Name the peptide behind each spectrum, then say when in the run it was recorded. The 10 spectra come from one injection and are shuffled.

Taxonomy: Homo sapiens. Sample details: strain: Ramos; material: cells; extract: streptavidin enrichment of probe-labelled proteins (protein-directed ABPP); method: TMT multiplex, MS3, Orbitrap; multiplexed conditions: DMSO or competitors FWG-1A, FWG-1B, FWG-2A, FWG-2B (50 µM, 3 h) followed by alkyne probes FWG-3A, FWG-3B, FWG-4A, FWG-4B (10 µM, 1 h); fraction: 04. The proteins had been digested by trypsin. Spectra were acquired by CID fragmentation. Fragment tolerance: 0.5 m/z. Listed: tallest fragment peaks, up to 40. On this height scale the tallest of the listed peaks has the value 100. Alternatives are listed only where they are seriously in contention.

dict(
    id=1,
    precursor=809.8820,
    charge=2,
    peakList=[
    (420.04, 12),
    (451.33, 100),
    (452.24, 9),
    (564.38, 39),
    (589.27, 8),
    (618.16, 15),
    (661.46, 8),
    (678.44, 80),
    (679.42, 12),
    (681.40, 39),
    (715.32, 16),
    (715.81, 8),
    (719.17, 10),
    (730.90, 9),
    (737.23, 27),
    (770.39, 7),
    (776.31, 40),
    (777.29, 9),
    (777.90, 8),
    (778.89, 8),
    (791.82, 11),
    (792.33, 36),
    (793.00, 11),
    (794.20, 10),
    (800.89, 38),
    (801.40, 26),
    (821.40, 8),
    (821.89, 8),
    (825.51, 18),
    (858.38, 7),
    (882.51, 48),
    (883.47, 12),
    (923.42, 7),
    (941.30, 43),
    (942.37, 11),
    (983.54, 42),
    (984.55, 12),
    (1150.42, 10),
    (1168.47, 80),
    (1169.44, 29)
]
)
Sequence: (ac)-M(ox)DDSETGFNLK(tmtpro)
Assignment confidence: 99%
Interpreted peaks: 451.33 [y1], 678.44 [y3], 1168.47 [b10], 882.51 [y5], 941.30 [b8], 983.54 [y6], 776.31 [b7-H2O], 564.38 [y2], 800.89 [parent-H2O++], 1169.44 [b10 isotope], 737.23 [b6], 825.51 [y4], 715.32 [y10++], 618.16 [b5-H2O], 984.55 [y6 isotope], 679.42 [y3 isotope], 420.04 [b3], 883.47 [y5 isotope], 942.37 [b8 isotope], 719.17 [b6-H2O], 1150.42 [b10-H2O], 777.29 [b7-H2O isotope], 452.24 [y1 isotope], 661.46 [y3-NH3], 923.42 [b8-H2O]
Elution time: 70.0 minutes

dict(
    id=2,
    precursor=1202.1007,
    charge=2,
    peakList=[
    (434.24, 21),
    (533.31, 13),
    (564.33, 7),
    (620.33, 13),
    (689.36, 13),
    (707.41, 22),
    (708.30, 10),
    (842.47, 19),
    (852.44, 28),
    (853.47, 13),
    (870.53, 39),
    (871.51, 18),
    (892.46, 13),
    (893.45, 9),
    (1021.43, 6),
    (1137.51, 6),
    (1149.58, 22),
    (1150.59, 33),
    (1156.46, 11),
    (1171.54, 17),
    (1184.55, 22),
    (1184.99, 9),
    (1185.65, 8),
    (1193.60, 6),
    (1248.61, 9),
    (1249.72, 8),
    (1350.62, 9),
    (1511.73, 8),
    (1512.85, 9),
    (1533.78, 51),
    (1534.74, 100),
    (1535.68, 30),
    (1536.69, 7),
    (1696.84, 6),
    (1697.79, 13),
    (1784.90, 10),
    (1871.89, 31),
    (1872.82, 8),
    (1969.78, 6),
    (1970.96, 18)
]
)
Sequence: (tmtpro)-EVSSYPSTVGAEAQEEFLR
Assignment confidence: 99%
Interpreted peaks: 1533.78 [y14], 870.53 [b5], 852.44 [b5-H2O], 707.41 [b4], 1149.58 [y10], 434.24 [b1], 842.47 [a5], 871.51 [b5 isotope], 689.36 [b4-H2O], 892.46 [y7], 620.33 [b3], 853.47 [b5-H2O isotope], 533.31 [b2], 708.30 [b4 isotope], 1512.85 [b12 isotope], 1248.61 [y11], 893.45 [y7 isotope], 1511.73 [b12], 1249.72 [y11 isotope], 564.33 [y4], 1021.43 [y8], 1137.51 [b8-H2O], 1969.78 [y18], 1696.84 [y15]
Elution time: 92.3 minutes

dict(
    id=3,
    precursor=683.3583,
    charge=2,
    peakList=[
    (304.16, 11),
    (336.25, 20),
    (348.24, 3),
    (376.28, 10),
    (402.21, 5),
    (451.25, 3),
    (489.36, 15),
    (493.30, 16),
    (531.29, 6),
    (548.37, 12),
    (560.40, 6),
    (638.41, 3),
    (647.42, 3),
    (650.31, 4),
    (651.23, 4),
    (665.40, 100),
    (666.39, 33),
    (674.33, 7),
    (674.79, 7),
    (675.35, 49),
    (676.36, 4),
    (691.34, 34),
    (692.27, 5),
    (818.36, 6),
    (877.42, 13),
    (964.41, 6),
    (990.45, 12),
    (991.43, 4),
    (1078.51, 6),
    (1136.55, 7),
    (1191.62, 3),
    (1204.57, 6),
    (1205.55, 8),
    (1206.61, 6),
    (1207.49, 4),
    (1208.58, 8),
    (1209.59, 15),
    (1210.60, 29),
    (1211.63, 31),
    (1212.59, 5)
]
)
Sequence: (tmtpro)-AIADC(cam)ENIR
Assignment confidence: 99%
Interpreted peaks: 675.35 [b4], 691.34 [y5], 489.36 [b2], 877.42 [y7], 990.45 [y8], 376.28 [b1], 818.36 [b5-NH3], 1078.51 [b7], 964.41 [b6], 531.29 [y4], 560.40 [b3], 692.27 [y5 isotope], 402.21 [y3], 676.36 [b4 isotope], 991.43 [y8 isotope], 647.42 [a4], 1191.62 [b8], 348.24 [a1]
Elution time: 30.9 minutes

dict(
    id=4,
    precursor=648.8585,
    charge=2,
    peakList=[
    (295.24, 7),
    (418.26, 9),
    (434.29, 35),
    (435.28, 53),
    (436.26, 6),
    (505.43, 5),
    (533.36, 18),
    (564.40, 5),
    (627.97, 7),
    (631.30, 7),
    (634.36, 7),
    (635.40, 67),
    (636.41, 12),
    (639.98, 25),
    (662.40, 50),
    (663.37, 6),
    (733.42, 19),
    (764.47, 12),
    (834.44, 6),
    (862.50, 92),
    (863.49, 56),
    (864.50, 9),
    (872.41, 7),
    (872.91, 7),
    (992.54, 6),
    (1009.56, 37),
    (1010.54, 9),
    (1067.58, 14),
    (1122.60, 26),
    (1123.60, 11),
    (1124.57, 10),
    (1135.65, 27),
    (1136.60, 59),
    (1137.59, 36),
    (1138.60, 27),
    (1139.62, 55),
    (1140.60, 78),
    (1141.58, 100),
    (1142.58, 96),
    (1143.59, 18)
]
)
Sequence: (tmtpro)-EVEAEFLR
Assignment confidence: 99%
Interpreted peaks: 862.50 [b5], 635.40 [y5], 863.49 [y7], 435.28 [y3], 662.40 [b3], 1009.56 [b6], 434.29 [b1], 1122.60 [b7], 639.98 [parent-H2O++], 733.42 [b4], 533.36 [b2], 636.41 [y5 isotope], 764.47 [y6], 1123.60 [b7 isotope], 864.50 [y7 isotope], 1010.54 [b6 isotope], 418.26 [y3-NH3], 634.36 [a3], 992.54 [b6-NH3], 436.26 [y3 isotope], 834.44 [a5], 663.37 [b3 isotope], 505.43 [a2], 564.40 [y4]
Elution time: 64.8 minutes

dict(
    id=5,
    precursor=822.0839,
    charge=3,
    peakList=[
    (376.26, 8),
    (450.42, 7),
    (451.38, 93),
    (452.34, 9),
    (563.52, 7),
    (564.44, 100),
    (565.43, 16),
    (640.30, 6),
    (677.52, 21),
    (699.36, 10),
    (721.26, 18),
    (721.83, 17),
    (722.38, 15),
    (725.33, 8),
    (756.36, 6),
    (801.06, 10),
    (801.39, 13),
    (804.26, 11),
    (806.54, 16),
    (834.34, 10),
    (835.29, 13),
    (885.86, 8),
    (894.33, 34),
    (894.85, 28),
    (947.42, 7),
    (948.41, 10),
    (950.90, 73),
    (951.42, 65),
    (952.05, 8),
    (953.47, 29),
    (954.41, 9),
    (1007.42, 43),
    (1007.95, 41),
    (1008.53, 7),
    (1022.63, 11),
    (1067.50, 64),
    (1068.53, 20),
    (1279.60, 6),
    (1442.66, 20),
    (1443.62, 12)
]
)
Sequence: (tmtpro)-ASM(ox)DVENPDYSEEILK(tmtpro)
Assignment confidence: 99%
Interpreted peaks: 564.44 [y2], 451.38 [y1], 950.90 [b14++], 1067.50 [b7], 1007.42 [b15++], 894.33 [b13++], 953.47 [b6], 677.52 [y3], 1068.53 [b7 isotope], 1442.66 [b10], 721.83 [b10++], 806.54 [y4], 565.43 [y2 isotope], 1443.62 [b10 isotope], 1022.63 [y6], 699.36 [y9++], 452.34 [y1 isotope], 954.41 [b6 isotope], 725.33 [b4], 376.26 [b1], 640.30 [b9++], 1279.60 [b9]
Elution time: 77.6 minutes

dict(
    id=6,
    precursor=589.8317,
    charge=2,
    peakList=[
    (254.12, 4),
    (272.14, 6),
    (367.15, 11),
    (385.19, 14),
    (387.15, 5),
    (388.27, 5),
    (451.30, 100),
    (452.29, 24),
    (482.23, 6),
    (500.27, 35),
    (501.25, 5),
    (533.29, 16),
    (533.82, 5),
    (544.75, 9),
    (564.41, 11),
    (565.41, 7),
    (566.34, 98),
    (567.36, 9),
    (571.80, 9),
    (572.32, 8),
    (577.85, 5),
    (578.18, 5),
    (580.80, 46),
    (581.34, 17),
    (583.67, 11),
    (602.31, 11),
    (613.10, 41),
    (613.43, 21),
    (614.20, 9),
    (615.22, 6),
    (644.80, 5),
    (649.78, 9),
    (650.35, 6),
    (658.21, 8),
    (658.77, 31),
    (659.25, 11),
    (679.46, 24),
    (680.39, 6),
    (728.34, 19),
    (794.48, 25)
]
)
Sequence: (ac)-AGTLDLDK(tmtpro)
Assignment confidence: 99%
Interpreted peaks: 451.30 [y1], 566.34 [y2], 580.80 [parent-H2O++], 500.27 [b5], 794.48 [y4], 452.29 [y1 isotope], 679.46 [y3], 613.43 [b6], 728.34 [b7], 533.29 [y7++], 385.19 [b4], 367.15 [b4-H2O], 567.36 [y2 isotope], 272.14 [b3], 680.39 [y3 isotope], 482.23 [b5-H2O], 501.25 [b5 isotope], 254.12 [b3-H2O]
Elution time: 71.2 minutes

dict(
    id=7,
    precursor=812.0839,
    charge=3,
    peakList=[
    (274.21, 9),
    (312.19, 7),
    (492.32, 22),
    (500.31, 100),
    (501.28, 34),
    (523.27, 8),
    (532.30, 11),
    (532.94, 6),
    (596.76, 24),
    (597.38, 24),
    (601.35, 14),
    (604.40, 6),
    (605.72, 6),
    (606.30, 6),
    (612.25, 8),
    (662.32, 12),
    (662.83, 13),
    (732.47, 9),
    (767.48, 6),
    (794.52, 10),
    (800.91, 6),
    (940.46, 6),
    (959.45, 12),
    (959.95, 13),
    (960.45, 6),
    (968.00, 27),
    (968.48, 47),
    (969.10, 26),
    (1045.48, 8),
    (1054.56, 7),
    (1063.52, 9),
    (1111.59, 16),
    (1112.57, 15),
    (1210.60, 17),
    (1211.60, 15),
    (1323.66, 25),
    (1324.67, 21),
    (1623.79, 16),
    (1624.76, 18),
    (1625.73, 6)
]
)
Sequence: (tmtpro)-ADLQDDTFIGNEPLTPEVR
Assignment confidence: 99%
Interpreted peaks: 500.31 [y4], 968.48 [b15++], 501.28 [y4 isotope], 1323.66 [b9], 1324.67 [b9 isotope], 1624.76 [b12 isotope], 1210.60 [b8], 1111.59 [y10], 1623.79 [b12], 1211.60 [b8 isotope], 601.35 [y5], 662.83 [b9++], 959.45 [b15-H2O++ or b15-NH3++], 532.30 [b7++], 794.52 [y14++], 732.47 [b4], 274.21 [y2], 1063.52 [b7], 1045.48 [b7-H2O], 1054.56 [y9], 605.72 [b8++], 604.40 [b3], 940.46 [y8]
Elution time: 100.6 minutes

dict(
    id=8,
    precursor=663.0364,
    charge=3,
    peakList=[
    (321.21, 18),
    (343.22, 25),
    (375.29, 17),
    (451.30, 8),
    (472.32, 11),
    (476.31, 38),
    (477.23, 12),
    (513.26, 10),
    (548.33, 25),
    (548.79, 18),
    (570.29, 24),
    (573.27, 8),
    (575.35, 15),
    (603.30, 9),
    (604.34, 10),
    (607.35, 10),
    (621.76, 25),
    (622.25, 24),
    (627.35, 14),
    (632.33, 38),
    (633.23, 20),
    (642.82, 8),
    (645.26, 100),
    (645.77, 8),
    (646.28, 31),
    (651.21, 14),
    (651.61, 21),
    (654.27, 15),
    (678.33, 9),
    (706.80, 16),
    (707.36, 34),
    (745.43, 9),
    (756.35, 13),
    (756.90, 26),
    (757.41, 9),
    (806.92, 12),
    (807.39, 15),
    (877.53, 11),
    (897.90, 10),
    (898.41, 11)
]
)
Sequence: (tmtpro)-GFTPVAFAM(ox)LGVTTVR
Assignment confidence: 99%
Interpreted peaks: 632.33 [y6], 476.31 [y4], 756.90 [b12++], 548.33 [b8++], 621.76 [b9++], 633.23 [y6 isotope], 375.29 [y3], 706.80 [b11++], 575.35 [y5], 477.23 [y4 isotope], 806.92 [b13++], 877.53 [b6], 678.33 [b10++], 745.43 [y7]
Elution time: 131.5 minutes

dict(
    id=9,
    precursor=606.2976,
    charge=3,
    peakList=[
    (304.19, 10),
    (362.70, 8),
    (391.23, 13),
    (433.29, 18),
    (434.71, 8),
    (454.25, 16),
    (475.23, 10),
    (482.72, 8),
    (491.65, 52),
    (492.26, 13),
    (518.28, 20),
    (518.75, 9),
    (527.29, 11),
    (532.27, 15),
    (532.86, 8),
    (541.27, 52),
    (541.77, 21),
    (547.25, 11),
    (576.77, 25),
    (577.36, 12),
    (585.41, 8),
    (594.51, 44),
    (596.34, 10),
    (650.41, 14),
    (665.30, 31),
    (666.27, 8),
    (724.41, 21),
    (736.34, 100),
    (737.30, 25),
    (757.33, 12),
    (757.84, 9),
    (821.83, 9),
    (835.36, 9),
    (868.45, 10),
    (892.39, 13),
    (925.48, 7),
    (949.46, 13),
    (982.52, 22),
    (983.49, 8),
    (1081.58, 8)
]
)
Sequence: (tmtpro)-QYQGSGGVAM(ox)DVER
Assignment confidence: 99%
Interpreted peaks: 736.34 [y6], 491.65 [b7++], 541.27 [b8++], 665.30 [y5], 576.77 [b9++], 737.30 [y6 isotope], 982.52 [b7], 724.41 [b3], 518.28 [y4], 433.29 [b1], 532.27 [b8-H2O++], 650.41 [b10++], 892.39 [y8], 949.46 [y9], 757.33 [b12++], 547.25 [y11++], 304.19 [y2], 596.34 [b2], 475.23 [y9++], 868.45 [b5], 518.75 [y10++], 835.36 [y7], 821.83 [b13++], 482.72 [b7-H2O++], 666.27 [y5 isotope], 983.49 [b7 isotope], 1081.58 [b8], 362.70 [b3++], 434.71 [b5++], 925.48 [b6]
Elution time: 26.4 minutes

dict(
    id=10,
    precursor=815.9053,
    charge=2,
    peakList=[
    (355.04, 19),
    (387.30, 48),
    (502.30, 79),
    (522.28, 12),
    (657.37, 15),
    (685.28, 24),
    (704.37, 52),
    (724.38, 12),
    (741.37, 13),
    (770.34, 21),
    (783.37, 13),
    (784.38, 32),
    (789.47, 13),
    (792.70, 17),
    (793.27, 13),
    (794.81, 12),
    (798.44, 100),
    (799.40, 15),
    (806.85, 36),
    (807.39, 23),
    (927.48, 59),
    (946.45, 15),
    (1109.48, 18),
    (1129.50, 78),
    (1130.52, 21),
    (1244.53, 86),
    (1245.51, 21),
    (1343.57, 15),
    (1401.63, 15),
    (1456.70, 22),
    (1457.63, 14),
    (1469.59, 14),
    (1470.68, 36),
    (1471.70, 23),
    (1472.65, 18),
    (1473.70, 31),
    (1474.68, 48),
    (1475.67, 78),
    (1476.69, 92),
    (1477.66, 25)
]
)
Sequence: (tmtpro)-GC(cam)YLESDDVLR
Assignment confidence: 99%
Interpreted peaks: 798.44 [b4], 1244.53 [b8], 502.30 [y4], 1129.50 [b7], 927.48 [b5], 704.37 [y6], 387.30 [y3], 806.85 [parent-H2O++], 685.28 [b3], 1456.70 [b10], 1245.51 [b8 isotope], 770.34 [a4], 1130.52 [b7 isotope], 1109.48 [y9], 1343.57 [b9], 799.40 [b4 isotope], 657.37 [a3], 946.45 [y8], 1457.63 [b10 isotope], 522.28 [b2]
Elution time: 61.7 minutes